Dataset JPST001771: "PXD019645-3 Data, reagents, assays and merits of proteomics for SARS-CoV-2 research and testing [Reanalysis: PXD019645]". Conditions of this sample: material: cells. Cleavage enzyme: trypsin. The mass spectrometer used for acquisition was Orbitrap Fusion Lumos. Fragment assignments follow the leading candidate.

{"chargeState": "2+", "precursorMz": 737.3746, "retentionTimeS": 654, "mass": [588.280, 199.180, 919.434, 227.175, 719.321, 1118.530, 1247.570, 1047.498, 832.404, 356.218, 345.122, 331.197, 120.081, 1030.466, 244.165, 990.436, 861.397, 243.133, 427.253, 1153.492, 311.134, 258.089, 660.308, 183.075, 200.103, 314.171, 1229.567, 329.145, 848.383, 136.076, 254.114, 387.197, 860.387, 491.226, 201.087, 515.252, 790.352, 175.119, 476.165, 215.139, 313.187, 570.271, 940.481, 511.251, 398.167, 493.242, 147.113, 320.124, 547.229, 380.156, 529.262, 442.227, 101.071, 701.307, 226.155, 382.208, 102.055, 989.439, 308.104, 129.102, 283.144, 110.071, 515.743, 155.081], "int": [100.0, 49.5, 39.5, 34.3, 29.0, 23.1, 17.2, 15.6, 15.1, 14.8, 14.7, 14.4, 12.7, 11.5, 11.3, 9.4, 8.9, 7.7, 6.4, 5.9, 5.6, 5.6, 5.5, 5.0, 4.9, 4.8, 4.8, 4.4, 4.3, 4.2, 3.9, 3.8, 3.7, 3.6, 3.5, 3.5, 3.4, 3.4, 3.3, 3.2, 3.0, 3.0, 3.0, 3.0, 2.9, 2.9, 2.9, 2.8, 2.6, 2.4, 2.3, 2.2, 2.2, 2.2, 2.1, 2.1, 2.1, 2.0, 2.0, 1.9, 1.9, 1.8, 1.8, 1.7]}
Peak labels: 101.071 -> imm. Q, 102.055 -> imm. E, 129.102 -> y1-H2O, 147.113 -> y1, 183.075 -> internal EA-H2O, 199.180 -> a2, 200.103 -> internal AQ, 201.087 -> internal EA, 215.139 -> internal LE-CO, 226.155 -> y2-H2O, 227.175 -> b2, 243.133 -> internal LE, 244.165 -> y2, 258.089 -> internal PC[+57.0215], 311.134 -> internal EAQ-H2O, 313.187 -> y3-H2O, 314.171 -> y3-NH3, 329.145 -> internal EAQ, 331.197 -> y3, 345.122 -> internal PC[+57.0215]S, 356.218 -> b3, 427.253 -> b4, 442.227 -> internal LEAQ, 476.165 -> internal MPC[+57.0215]S, 491.226 -> y4, 515.743 -> y9-NH3++, 570.271 -> y5-H2O, 588.280 -> y5, 701.307 -> y6-H2O, 719.321 -> y6, 832.404 -> y7, 919.434 -> y8, 1030.466 -> y9-NH3, 1047.498 -> y9, 1118.530 -> y10, 1229.567 -> y11-H2O, 1247.570 -> y11
Match: LLEAQSLMPC[+57.0215]SPK (confident)
Modifications: carbamidomethylation on C10
Chemical formula: C63H108N16O20S2
Calculated monoisotopic mass: 1472.7367 Da
Precursor mass error: -1.4 ppm
Explained intensity: 82%
Bonds covered: 11 of 12
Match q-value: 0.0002
Observed mass: 1472.735 Da